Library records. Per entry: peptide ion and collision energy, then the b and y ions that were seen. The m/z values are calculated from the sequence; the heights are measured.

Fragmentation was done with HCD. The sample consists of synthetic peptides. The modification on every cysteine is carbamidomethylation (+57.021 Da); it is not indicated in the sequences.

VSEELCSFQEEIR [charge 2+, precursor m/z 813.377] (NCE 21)
(175.119, 230) y1+ | (187.108, 80) b2+ | (288.203, 170) y2+ | (316.150, 70) b3+ | (417.246, 140) y3+ |
(445.193, 350) b4+ | (534.743, 30) y8++ | (546.288, 260) y4+ | (558.277, 370) b5+ | (591.285, 60) y9++ |
(655.806, 50) y10++ | (674.347, 310) y5+ | (718.308, 200) b6+ | (720.327, 250) y11++ | (763.843, 170) y12++ |
(805.340, 130) b7+ | (821.415, 280) y6+ | (908.447, 690) y7+ | (952.408, 70) b8+ | (1068.478, 1000) y8+ |
(1080.467, 70) b9+ | (1181.562, 350) y9+ | (1209.509, 50) b10+ | (1310.604, 150) y10+ | (1338.552, 60) b11+ |
(1439.647, 40) y11+ | (1451.636, 60) b12+ | (1526.679, 20) y12+

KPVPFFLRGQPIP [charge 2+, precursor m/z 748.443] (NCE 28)
(116.071, 110) y1+ | (226.155, 160) b2+ | (325.223, 750) b3+ | (422.276, 20) b4+ | (569.345, 10) b5+ |
(585.843, 80) b10++ | (586.335, 110) y10++ | (634.369, 180) b11++ | (635.869, 20) y11++ | (667.389, 20) y6+ |
(684.395, 30) y12++ | (690.911, 1000) b12++ | (780.473, 30) y7+ | (829.497, 20) b7+ | (927.541, 40) y8+ |
(985.598, 60) b8+ | (1074.609, 50) y9+ | (1170.678, 50) b10+ | (1171.662, 930) y10+ | (1270.731, 120) y11+ |
(1367.783, 100) y12+

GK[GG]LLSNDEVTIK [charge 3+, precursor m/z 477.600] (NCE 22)
(147.113, 320) y1+ | (230.660, 50) y4++ | (260.197, 110) y2+ | (263.671, 120) b4++ | (300.167, 290) b2+ |
(307.187, 190) b5++ | (352.695, 90) y6++ | (361.245, 560) y3+ | (364.208, 100) b6++ | (409.716, 290) y7++ |
(413.251, 1000) b3+ | (421.722, 170) b7++ | (453.232, 410) y8++ | (460.313, 820) y4+ | (486.243, 130) b8++ |
(509.774, 190) y9++ | (526.335, 590) b4+ | (566.316, 160) y10++ | (589.356, 630) y5+ | (613.367, 340) b5+ |
(642.843, 40) b11++ | (687.385, 70) y11++ | (704.383, 930) y6+ | (727.410, 60) b6+ | (818.425, 420) y7+ |
(842.437, 80) b7+ | (905.457, 720) y8+ | (971.479, 90) b8+ | (1018.542, 40) y9+

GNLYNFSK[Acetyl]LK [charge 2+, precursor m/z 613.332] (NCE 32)
(147.113, 90) y1+ | (172.072, 790) b2+ | (260.197, 90) y2+ | (285.156, 370) b3+ | (430.302, 130) y3+ |
(448.219, 20) b4+ | (517.334, 360) y4+ | (664.403, 390) y5+ | (778.446, 1000) y6+ | (941.509, 940) y7+ |
(1054.593, 150) y8+

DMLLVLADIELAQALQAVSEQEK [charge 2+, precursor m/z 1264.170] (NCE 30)
(147.113, 20) y1+ | (247.075, 390) b2+ | (276.155, 90) y2+ | (360.159, 980) b3+ | (404.214, 150) y3+ |
(473.243, 870) b4+ | (533.257, 130) y4+ | (572.311, 730) b5+ | (620.289, 1000) y5+ | (685.395, 320) b6+ |
(719.357, 290) y6+ | (756.432, 270) b7+ | (790.394, 430) y7+ | (871.459, 320) b8+ | (918.453, 270) y8+ |
(984.543, 220) b9+ | (1031.537, 380) y9+ | (1102.574, 350) y10+ | (1113.586, 210) b10+ | (1226.670, 70) b11+ |
(1230.632, 320) y11+ | (1297.707, 50) b12+ | (1301.670, 420) y12+ | (1414.754, 270) y13+ | (1496.803, 70) b14+ |
(1543.796, 260) y14+ | (1656.880, 80) y15+ | (1771.907, 100) y16+ | (1842.944, 80) y17+ | (1956.028, 60) y18+

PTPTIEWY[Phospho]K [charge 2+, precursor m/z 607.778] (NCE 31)
(147.113, 70) y1+ | (199.108, 570) b2+ | (390.142, 200) y2+ | (508.728, 980) y7++ | (559.252, 100) y8++ |
(576.222, 280) y3+ | (705.264, 170) y4+ | (818.348, 300) y5+ | (919.396, 270) y6+ | (1016.449, 1000) y7+ |
(1117.497, 80) y8+

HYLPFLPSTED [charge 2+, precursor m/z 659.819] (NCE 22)
(134.045, 10) y1+ | (263.087, 50) y2+ | (301.130, 40) b2+ | (364.135, 40) y3+ | (386.213, 10) b6++ |
(414.214, 100) b3+ | (434.739, 40) b7++ | (511.266, 30) b4+ | (548.220, 780) y5+ | (593.301, 10) b10++ |
(658.335, 100) b5+ | (661.304, 60) y6+ | (771.419, 1000) b6+ | (868.472, 20) b7+ | (905.425, 50) y8+ |
(955.504, 70) b8+ | (1056.551, 100) b9+

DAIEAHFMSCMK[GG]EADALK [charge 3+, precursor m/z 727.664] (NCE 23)
(147.113, 330) y1+ | (187.071, 260) b2+ | (260.197, 100) y2+ | (300.155, 270) b3+ | (331.234, 180) y3+ |
(429.198, 160) b4+ | (444.743, 170) y7++ | (500.235, 80) b5+ | (510.263, 230) y8++ | (517.298, 160) y5+ |
(590.278, 220) y9++ | (633.794, 200) y10++ | (637.294, 100) b6+ | (646.341, 440) y6+ | (768.326, 200) b12++ |
(772.849, 110) y12++ | (784.362, 120) b7+ | (841.378, 330) y13++ | (868.365, 110) b14++ | (876.897, 440) y14++ |
(888.479, 370) y7+ | (915.403, 230) b8+ | (925.879, 170) b15++ | (941.418, 1000) y15++ | (997.960, 420) y16++ |
(1002.435, 140) b9+ | (1017.940, 190) b17++ | (1019.519, 150) y8+ | (1162.466, 110) b10+ | (1293.506, 90) b11+